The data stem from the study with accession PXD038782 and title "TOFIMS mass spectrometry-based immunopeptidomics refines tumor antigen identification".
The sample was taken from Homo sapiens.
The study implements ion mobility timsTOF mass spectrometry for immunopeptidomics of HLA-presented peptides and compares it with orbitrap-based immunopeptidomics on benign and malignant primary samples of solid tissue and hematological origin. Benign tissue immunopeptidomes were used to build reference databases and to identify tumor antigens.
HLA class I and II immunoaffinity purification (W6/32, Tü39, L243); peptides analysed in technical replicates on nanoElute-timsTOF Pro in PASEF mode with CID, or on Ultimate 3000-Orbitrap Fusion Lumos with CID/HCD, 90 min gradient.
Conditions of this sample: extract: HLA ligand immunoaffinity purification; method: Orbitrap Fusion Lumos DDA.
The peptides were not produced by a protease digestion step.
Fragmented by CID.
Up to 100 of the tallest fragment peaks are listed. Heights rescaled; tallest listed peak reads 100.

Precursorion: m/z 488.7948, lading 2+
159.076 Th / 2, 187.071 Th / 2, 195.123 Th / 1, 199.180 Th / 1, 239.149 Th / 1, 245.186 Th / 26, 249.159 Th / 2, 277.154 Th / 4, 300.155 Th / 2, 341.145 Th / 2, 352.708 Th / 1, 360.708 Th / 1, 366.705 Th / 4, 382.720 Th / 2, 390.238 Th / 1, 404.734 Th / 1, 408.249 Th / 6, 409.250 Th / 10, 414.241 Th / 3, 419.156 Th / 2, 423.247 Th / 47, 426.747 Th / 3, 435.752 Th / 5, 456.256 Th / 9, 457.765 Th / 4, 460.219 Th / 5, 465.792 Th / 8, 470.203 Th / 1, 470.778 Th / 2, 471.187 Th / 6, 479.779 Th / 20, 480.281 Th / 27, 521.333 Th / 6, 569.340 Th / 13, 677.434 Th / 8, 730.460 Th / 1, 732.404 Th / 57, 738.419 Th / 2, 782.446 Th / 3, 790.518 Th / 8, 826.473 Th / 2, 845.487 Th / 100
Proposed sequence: DALRLYLI 99%
Mods: none; Formula: C46H77N11O12; Cleavages seen: 6 of 7; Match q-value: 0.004; Measured neutral mass: 975.575 Da; Order taken from the database: D1-A2
Matched peaks: a2 (159.076), b2 (187.071), y2 (245.186), int(LY-CO) (249.159), int(LY) (277.154), b3 (300.155), b6++ (366.705), y3-H2O (390.238), y3 (408.249), b7-H2O++ (414.241), b7++ (423.247), b4 (456.256), precursor-NH3++ (480.281), y4 (521.333), b5 (569.340), y5 (677.434), b6 (732.404), y6 (790.518), b7 (845.487)